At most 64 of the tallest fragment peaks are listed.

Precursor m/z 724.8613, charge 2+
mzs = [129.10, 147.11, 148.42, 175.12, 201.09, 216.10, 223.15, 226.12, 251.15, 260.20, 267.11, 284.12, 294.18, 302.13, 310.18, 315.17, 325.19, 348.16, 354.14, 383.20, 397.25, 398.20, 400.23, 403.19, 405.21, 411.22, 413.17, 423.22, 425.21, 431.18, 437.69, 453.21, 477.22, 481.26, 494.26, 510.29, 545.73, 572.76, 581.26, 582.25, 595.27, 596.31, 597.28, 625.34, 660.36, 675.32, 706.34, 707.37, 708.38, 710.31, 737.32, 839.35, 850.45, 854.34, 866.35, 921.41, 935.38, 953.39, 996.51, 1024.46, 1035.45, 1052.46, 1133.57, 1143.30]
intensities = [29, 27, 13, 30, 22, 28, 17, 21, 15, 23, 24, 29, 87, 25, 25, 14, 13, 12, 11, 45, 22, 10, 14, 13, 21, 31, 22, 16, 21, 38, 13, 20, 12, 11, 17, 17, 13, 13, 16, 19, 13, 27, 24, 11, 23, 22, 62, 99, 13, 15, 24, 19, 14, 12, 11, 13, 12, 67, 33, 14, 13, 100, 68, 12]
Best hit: VSEHEQENVHIK
Est. probability: 99%
Formula: C61H97N19O22 | Calculated monoisotopic mass: 1447.7056 Da | Precursor mass error: +1.7 ppm | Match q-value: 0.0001 | Precursor neutral mass: 1447.708 Da | Stretches of unproven order: S2-E3
Peak labels: [(147.11, "y1"), (260.20, "y2"), (397.25, "y3"), (996.51, "y8"), (1133.57, "y9"), (675.32, "y11^2"), (453.21, "b4"), (582.25, "b5"), (710.31, "b6"), (839.35, "b7"), (953.39, "b8"), (1052.46, "b9"), (595.27, "b10^2"), (850.45, "y7-NH3"), (935.38, "b8-H2O"), (1035.45, "b9-NH3"), (425.21, "a4"), (1024.46, "a9"), (354.14, "internal-SEH")]

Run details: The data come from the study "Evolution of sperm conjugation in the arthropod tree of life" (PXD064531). Conditions of this sample: organism: Cuerna striata; material: spermatostyles (pooled from several males); extract: SDS-PAGE gel slice, in-gel tryptic digest; fraction: gel slice 2. For digestion, trypsin was used. Spectra were acquired on Orbitrap Fusion Lumos.